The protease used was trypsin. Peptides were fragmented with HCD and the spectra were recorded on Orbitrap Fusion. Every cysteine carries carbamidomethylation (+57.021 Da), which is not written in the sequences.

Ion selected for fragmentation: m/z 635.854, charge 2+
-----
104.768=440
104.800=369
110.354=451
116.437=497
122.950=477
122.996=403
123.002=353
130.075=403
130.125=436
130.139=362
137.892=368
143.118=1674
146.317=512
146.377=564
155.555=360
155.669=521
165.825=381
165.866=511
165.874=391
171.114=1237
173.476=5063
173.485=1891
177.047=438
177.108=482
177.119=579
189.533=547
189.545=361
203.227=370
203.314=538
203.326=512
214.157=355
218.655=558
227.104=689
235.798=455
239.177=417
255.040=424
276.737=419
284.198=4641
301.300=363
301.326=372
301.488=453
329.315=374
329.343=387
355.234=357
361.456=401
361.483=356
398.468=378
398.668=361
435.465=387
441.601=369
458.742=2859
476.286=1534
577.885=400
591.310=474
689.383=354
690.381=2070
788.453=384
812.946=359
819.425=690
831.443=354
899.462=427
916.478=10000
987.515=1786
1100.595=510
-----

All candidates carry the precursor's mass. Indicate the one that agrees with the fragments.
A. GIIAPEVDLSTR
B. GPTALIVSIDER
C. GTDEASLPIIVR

Answer: A

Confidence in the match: 0.99
Peak assignments: 143.118 is a2 | 171.114 is b2 | 227.104 is int PE | 284.198 is b3 | 355.234 is b4 | 458.742 is y8^2 | 476.286 is y4 | 591.310 is y5 | 690.381 is y6 | 819.425 is y7 | 916.478 is y8 | 987.515 is y9 | 1100.595 is y10